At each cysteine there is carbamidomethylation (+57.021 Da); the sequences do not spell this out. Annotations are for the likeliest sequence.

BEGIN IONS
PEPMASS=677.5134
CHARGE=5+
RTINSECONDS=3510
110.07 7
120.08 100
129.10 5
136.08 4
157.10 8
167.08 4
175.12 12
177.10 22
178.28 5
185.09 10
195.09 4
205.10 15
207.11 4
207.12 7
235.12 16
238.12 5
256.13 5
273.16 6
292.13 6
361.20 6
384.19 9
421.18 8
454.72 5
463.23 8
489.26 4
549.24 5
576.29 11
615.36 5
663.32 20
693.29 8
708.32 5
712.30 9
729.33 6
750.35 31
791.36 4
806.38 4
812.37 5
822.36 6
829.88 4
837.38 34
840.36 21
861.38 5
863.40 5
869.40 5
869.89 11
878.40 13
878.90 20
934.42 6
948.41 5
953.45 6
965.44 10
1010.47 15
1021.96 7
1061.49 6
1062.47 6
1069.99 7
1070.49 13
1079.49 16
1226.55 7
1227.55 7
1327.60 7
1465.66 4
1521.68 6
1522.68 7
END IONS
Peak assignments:
y_1 +R 175.12
y_2 +W 361.20
y_3 +Q 489.26
y_4 +S 576.29
y_5 +S 663.32
y_6 +S 750.35
y_7 +S 837.38
y_8 +Q 965.44
y_9 +N 1079.49
y_10 +F 1226.55
y_11 +T 1327.60
y_13 +GH 1521.68
y_14 2+ +H 829.88
y_15 2+ +P 878.40
y_19 2+ 1069.99
b_2 +FG 205.10
b_3 +S 292.13
b_7 712.30
b_8 +Q 840.36
b_9 +L 953.45
b_10 +G 1010.47
y_8-NH3 948.41
y_9-NH3 1062.47
y_15-H2O 2+ 869.40
y_15-NH3 2+ 869.89
b_8-H2O 822.36
b_21-NH3 2+ 1070.49
a_2 177.10
a_8 812.37
internal SP-CO 157.10
internal SP-H2O 167.08
internal SP 185.09
internal HG 195.09
internal PH-CO 207.12
internal PH 235.12
internal PSA-H2O 238.12
internal PSA 256.13
internal PSAQ 384.19
internal PHAD 421.18
internal PHADQ 549.24
imm(H) 110.07
imm(F) 120.08
y_15 2+ isotope 878.90
y_10 isotope 1227.55
y_13 isotope 1522.68
Top candidate: FGSPHADQLGFSPSAQPHGHTFNQSSSSQWR picked at isotope +1
Confidence: 0.85
Next best: FGSPHADQLGFSPSAQ[+0.9840]PHGHTFNQSSSSQWR (prob. 0.05)
Deamidation and a 13C precursor both add about 1 Da.
Mods: none
Formula: C148H208N46O47
Explained intensity: 85%
Cleavages seen: 21 of 30
Order not shown by the fragments: F1-G2, P4-D7, F11-S12, P13-Q16, G19-H20

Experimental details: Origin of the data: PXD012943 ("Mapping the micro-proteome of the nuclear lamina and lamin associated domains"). The sample analysed here came from Mus musculus. Enzyme: trypsin. These are HCD spectra acquired on LTQ Orbitrap.